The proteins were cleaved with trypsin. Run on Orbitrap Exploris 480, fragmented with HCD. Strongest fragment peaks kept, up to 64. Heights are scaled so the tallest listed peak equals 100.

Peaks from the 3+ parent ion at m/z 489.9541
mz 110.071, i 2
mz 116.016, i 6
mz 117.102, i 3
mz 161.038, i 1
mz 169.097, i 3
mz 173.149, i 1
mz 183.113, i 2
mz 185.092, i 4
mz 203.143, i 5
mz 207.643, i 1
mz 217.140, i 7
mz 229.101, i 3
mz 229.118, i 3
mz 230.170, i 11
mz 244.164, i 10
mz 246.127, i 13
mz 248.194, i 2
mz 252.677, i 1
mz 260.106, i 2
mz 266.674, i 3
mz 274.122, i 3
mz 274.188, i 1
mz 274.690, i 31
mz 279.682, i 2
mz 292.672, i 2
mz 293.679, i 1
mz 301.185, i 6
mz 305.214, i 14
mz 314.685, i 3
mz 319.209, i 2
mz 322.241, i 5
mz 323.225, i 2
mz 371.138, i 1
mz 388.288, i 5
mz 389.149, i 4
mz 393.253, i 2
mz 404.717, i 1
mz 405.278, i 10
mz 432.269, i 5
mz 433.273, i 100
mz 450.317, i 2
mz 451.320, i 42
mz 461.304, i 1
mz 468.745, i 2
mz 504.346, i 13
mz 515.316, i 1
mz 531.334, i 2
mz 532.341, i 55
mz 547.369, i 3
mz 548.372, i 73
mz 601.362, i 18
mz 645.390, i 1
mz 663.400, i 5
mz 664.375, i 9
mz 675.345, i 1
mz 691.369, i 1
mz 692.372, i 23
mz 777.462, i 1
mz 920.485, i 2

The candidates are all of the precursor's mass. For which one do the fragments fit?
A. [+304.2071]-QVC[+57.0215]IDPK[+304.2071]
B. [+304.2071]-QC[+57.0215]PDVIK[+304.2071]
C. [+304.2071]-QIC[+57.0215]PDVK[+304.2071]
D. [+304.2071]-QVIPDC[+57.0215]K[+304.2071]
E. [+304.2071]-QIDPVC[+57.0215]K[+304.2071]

Option A: [+304.2071]-QVC[+57.0215]IDPK[+304.2071]. Ion types: b and y; matched: 8 for A, 2 for B, 2 for C, 3 for D and 2 for E.

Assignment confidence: 0.99
Annotated peaks: int. ID 229.118, int. C[+57.0215]I-CO 246.127, int. VC[+57.0215] 260.106, int. C[+57.0215]I 274.122, y2++ 274.690, cleaved tag 305.214, int. C[+57.0215]ID 389.149, a1 405.278, b1 433.273, y1 451.320, a2 504.346, b2-NH3 515.316, b2 532.341, y2 548.372, y3-H2O 645.390, y3 663.400, a3 664.375, b3-NH3 675.345, b3 692.372, b5 920.485